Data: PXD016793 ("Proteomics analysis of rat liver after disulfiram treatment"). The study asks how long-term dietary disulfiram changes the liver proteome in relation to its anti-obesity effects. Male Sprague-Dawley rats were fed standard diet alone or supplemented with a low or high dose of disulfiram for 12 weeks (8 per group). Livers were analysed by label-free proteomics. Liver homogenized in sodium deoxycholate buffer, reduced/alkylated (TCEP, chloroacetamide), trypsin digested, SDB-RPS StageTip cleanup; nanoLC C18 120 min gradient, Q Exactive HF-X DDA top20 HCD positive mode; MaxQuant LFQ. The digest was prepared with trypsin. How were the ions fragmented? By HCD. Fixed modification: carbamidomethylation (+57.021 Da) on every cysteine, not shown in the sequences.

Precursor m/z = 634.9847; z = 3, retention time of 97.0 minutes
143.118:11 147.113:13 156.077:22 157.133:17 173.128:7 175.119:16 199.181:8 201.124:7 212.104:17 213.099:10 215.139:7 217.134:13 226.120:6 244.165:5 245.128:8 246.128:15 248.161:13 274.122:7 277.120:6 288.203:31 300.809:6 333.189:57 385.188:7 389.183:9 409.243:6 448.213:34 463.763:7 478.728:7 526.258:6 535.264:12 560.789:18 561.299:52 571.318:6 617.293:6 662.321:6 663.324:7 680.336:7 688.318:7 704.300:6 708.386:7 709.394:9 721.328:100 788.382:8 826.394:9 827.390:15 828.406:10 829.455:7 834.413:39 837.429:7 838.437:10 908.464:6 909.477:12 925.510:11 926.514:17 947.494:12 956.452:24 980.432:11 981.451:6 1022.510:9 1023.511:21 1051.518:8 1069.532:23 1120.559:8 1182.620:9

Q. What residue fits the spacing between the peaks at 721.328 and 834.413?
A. It works out to 113.085, which fits leucine or isoleucine (L/I) (residue mass 113.084).

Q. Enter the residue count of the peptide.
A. The peptide has 16 residues.

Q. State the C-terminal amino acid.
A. Arginine, R.

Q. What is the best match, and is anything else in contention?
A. GLKHEDFELLCLDGTR (99%)

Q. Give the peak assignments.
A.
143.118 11 a2
147.113 13 ?
156.077 22 ?
157.133 17 ?
173.128 7 ?
175.119 16 y1
199.181 8 ?
201.124 7 ?
212.104 17 ?
213.099 10 ?
215.139 7 ?
217.134 13 ?
226.120 6 ?
244.165 5 ?
245.128 8 ?
246.128 15 int. LC-28
248.161 13 ?
274.122 7 int. LC
277.120 6 int. FE
288.203 31 ?
300.809 6 ?
333.189 57 y3
385.188 7 ?
389.183 9 ?
409.243 6 ?
448.213 34 y4
463.763 7 ?
478.728 7 b8^2
526.258 6 b9-18^2
535.264 12 b9^2
560.789 18 ?
561.299 52 y5
571.318 6 ?
617.293 6 ?
662.321 6 b6-18
663.324 7 b11-17^2
680.336 7 b6
688.318 7 ?
704.300 6 y6-17
708.386 7 ?
709.394 9 ?
721.328 100 y6
788.382 8 ?
826.394 9 ?
827.390 15 b7
828.406 10 ?
829.455 7 ?
834.413 39 y7
837.429 7 ?
838.437 10 ?
908.464 6 ?
909.477 12 ?
925.510 11 ?
926.514 17 ?
947.494 12 y8
956.452 24 b8
980.432 11 ?
981.451 6 ?
1022.510 9 ?
1023.511 21 ?
1051.518 8 b9-18
1069.532 23 b9
1120.559 8 ?
1182.620 9 b10

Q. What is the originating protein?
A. Inhibitor of carbonic anhydrase (Inhca, A0ABK0LXQ3), residues 683 to 698 (not unique: other genes encoding it, 1).

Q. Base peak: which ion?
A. mz=721.328; ion=y6; description=the last 6 residues (CLDGTR), charge 1+